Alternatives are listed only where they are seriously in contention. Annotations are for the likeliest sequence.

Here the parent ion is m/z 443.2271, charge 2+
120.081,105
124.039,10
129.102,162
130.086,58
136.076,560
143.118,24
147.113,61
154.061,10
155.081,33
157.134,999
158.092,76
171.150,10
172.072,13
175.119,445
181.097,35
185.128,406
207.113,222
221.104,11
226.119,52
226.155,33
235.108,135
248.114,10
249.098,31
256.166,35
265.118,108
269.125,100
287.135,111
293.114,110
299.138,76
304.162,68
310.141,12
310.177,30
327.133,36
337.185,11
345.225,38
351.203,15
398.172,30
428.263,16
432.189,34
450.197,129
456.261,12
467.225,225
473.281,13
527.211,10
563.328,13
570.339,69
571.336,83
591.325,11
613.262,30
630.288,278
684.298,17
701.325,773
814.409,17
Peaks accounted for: {"y(1)": 175.119, "y(2)": 304.162, "y(3)": 467.225, "y(4)": 630.288, "y(5)": 701.325, "y(6)": 814.409, "b(2)": 185.128, "b(3)": 256.166, "y(1)-NH3": 158.092, "y(2)-NH3": 287.135, "y(3)-NH3": 450.197, "y(4)-NH3": 613.262, "y(5)-NH3": 684.298, "a(2)": 157.134, "internal AY-CO": 207.113, "internal AY": 235.108, "internal YE-CO": 265.118, "internal YE": 293.114, "internal YY-CO": 299.138, "internal YY": 327.133, "internal AYY": 398.172, "internal AYYE": 527.211, "immonium Y": 136.076}
Leading candidate: ALAYYER
Chance of being right: 99%
Other candidates: none in contention
Modifications: none
Formula: C41H60N10O12
Calculated mass: 884.4392 Da
Precursor error: +0.5 ppm
Explained intensity: 81%
Bonds covered: 6 of 6
From protein: TPR domain protein (TDE_2078, Q73KY9)
Species: Treponema denticola

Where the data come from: Origin (species): Treponema denticola ATCC 35405. Sample conditions: strain: ATCC 35405. The sample was digested using trypsin. Instrument for these spectra: Q Exactive.